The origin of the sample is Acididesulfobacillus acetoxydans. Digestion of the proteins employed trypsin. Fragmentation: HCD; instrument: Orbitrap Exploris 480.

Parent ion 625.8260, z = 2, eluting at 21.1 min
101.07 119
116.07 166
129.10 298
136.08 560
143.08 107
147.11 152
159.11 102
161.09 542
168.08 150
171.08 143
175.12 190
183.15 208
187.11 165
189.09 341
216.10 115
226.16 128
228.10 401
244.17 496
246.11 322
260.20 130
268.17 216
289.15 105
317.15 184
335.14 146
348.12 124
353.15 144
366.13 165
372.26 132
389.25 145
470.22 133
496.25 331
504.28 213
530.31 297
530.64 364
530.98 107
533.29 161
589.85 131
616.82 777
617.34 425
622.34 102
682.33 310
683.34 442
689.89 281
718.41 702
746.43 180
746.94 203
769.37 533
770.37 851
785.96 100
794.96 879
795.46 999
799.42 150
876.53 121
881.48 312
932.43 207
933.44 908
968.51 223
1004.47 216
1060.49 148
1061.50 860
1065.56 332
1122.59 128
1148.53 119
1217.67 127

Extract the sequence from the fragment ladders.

Neutral mass 1249.637 Da (precursor m/z 625.8260, 2+).

Here is the y series, read from the C-terminus and starting from water plus a proton (19.018):
y1 175.12: +156.10 = R
y3 389.25: +214.13 = possibly L/I + T
y4 504.28: +115.03 = D
y6 718.41: +214.13 = possibly L/I + T
y7 881.48: +163.07 = Y
y8 968.51: +87.03 = S
y9 1065.56: +97.05 = P
y10 1122.59: +57.03 = G
MH+ minus the last y ion: 128.05 = Q

So far the sequence reads QGPSY<214.13>D<214.13>R, with masses in place of the unread parts.

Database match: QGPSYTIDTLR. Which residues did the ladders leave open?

Gap 214.13 -> TI (214.132)
Gap 214.13 -> TL (214.132)
Its calculated mass is 1249.630 Da, and the precursor gives 1249.637.

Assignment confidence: high
What each peak is: y(1) = 175.12, y(3) = 389.25, y(4) = 504.28, y(6) = 718.41, y(7) = 881.48, y(8) = 968.51, y(9) = 1065.56, y(9)++ = 533.29, y(10) = 1122.59, b(2)-H2O = 168.08, b(4)-NH3 = 353.15, a(1) = 101.07, precursor-H2O++ = 616.82, Y immonium = 136.08
Likely co-fragmented peptide: TSGAYSWGTYR, charge 2, m/z 624.79; its peaks: b(2) = 189.09, b(3) = 246.11, b(4) = 317.15, y(4) = 496.25, y(5) = 682.33, y(6) = 769.37, y(7) = 932.43, y(9) = 1060.49